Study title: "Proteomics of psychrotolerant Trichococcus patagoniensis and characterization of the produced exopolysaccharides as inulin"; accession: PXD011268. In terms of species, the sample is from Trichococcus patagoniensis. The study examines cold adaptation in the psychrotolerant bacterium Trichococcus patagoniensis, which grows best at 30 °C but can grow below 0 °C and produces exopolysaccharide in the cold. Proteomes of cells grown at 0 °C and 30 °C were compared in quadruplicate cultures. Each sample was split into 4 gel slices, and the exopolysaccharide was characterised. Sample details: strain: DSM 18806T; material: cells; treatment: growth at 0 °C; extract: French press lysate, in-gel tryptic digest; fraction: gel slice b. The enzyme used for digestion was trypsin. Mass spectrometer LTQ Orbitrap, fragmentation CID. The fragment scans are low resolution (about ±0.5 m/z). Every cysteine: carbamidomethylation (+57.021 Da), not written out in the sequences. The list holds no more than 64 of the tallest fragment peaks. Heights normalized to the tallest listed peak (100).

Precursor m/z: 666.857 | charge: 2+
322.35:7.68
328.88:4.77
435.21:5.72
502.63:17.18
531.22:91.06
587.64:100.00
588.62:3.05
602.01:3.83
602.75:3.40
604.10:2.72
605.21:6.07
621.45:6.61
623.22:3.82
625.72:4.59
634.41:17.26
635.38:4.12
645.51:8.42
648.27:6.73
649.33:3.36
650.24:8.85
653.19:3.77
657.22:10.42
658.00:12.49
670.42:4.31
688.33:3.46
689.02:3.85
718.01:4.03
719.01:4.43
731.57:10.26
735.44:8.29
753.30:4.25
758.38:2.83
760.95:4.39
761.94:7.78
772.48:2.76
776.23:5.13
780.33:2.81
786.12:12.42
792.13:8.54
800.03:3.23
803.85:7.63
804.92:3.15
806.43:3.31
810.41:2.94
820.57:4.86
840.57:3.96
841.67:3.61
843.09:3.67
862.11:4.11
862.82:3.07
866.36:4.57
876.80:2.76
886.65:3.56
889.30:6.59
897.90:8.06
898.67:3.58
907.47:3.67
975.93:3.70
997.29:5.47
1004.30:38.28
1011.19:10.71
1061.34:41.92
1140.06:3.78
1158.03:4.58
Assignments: 435.21 y3 +IFR; 645.51 y5 +PI; 792.13 y6 +M[Oxidation]; 1004.30 y8 +PD; 502.63 y8(2+); 1061.34 y9 +G; 531.22 y9(2+); 587.64 y10(2+) +I; 328.88 b4; 1011.19 b10; 889.30 y7-18; 658.00 p-18(2+)
Sequence: SAIGPDM[Oxidation]PIIFR, 99%
PTMs: oxidation on M7
Chemical formula: C60H97N15O17S
Calculated mass: 1331.6908 Da
Matched intensity: 57%
Bonds covered: 7 of 11
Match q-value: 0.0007
Protein: 2,4-dienoyl-CoA reductase-like NADH-dependent reductase (Old Yellow Enzyme family) (C8U37_11831, A0A2T5IEG9)
Location: 211-222
Precursor neutral mass: 1331.699 Da